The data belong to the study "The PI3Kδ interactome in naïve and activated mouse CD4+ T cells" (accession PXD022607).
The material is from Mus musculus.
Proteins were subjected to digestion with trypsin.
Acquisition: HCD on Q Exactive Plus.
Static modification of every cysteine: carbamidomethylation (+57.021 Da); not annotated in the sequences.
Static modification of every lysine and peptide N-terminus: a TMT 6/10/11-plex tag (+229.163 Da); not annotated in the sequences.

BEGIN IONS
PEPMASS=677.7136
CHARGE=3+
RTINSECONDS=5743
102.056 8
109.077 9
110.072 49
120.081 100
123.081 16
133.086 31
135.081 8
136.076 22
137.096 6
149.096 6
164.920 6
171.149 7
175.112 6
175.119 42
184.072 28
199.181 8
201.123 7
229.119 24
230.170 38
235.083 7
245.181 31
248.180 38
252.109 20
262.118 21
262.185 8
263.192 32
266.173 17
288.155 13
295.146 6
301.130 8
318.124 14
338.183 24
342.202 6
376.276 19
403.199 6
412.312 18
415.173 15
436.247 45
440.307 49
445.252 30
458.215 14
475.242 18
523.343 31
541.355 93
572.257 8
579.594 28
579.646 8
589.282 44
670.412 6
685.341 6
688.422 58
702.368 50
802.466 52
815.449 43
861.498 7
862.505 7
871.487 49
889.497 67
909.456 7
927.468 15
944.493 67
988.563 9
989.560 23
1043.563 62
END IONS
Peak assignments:
175.119  y1
338.183  y2
475.242  y3
589.282  y4
295.146  y4++
702.368  y5
815.449  y6
944.493  y7
1043.563  y8
440.307  b2
541.355  b3
688.422  b4
802.466  b5
889.497  b6
988.563  b7
458.215  y3-NH3
572.257  y4-NH3
685.341  y5-NH3
927.468  y7-NH3
523.343  b3-H2O
670.412  b4-H2O
871.487  b6-H2O
412.312  a2
861.498  a6
201.123  internal-VE-CO
229.119  internal-VE
252.109  internal-NH
262.118  internal-FN
301.130  internal-HY
342.202  internal-VEL
415.173  internal-NHY
102.056  imm. E
110.072  imm. H
120.081  imm. F
136.076  imm. Y
230.170  intact tag
862.505  a6 M+1
Match: PLTFNSVVELINHYR (secure, 99%)
Molecular formula: C91[13C]4H148N23[15N]O25
Theoretical neutral mass: 2030.1152 Da
Matched intensity: 72%
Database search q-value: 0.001
Protein: Phosphatidylinositol 3-kinase regulatory subunit alpha (Pik3r1, P26450)
Species: Mus musculus
Neutral mass: 2030.119 Da
Order not shown by the fragments: P1-L2